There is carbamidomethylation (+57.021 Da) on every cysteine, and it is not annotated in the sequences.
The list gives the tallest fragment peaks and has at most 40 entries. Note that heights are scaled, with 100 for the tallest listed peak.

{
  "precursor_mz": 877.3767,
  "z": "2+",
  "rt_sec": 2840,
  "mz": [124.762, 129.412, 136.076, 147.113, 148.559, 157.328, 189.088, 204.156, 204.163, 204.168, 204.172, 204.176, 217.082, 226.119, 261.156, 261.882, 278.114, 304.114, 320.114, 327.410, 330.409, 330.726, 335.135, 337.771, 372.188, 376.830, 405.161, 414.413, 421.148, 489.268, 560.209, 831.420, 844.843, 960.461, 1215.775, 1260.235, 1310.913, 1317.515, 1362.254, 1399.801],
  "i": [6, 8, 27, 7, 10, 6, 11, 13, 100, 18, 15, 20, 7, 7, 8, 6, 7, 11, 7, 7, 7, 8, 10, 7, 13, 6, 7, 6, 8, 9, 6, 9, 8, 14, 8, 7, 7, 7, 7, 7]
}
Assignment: TSDTEEMEVQDVENK
Estimated confidence: 99%
Competing matches: none close
Modified residues: none | Chemical formula: C69H112N18O33S | Theoretical neutral mass: 1752.7360 Da | Mass error: +1.6 ppm | Explained intensity: 19% | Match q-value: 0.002 | Specificity: one end was not made by the enzyme
Fragment ions: 147.113 (y1), 189.088 (b2), 261.156 (y2), 304.114 (b3), 372.188 (y3-H2O), 405.161 (b4), 489.268 (y4), 831.420 (y7), 960.461 (y8)

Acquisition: The enzyme used for digestion was trypsin. Acquisition instrument: Q Exactive.